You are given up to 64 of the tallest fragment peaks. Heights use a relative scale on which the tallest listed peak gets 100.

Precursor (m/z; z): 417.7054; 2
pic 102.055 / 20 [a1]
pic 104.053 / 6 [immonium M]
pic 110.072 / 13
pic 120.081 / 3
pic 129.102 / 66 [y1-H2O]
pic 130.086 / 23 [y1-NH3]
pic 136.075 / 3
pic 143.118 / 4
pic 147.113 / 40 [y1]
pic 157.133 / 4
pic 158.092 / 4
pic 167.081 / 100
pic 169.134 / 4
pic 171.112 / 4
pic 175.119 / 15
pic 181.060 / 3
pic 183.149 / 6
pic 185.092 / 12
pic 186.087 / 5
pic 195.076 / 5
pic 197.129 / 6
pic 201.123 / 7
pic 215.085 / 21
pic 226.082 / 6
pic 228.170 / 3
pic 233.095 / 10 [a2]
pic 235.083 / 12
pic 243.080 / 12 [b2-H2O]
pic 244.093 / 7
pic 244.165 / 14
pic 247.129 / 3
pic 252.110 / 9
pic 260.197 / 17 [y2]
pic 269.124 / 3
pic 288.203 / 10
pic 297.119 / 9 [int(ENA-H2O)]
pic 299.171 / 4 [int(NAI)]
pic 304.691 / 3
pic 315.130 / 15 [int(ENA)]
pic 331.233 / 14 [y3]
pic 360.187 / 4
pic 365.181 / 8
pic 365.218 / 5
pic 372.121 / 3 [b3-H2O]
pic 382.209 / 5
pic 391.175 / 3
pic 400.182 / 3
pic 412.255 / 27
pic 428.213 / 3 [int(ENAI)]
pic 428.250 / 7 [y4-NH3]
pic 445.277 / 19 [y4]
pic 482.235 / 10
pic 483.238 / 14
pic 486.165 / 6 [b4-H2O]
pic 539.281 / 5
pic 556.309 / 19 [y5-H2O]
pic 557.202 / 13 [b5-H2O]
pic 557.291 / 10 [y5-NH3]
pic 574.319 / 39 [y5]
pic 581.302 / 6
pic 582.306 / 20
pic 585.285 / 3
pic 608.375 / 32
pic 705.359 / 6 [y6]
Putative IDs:
1. EMENAIK [99%]
Molecular formula: C34H59N9O13S; Theoretical neutral mass: 833.3953 Da; Error: +1.1 ppm; Explained intensity: 46%; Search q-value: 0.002; Species: Homo sapiens; Precursor neutral mass: 833.396 Da; Residues the ladder does not order: none

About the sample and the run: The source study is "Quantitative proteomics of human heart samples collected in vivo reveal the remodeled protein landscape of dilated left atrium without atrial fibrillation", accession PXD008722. organism=Homo sapiens. Recorded for this sample: material: right atrium biopsy; clinical group: mitral valve regurgitation; fraction: 6. The protein sample was treated with trypsin for digestion. Instrument: Q Exactive, HCD.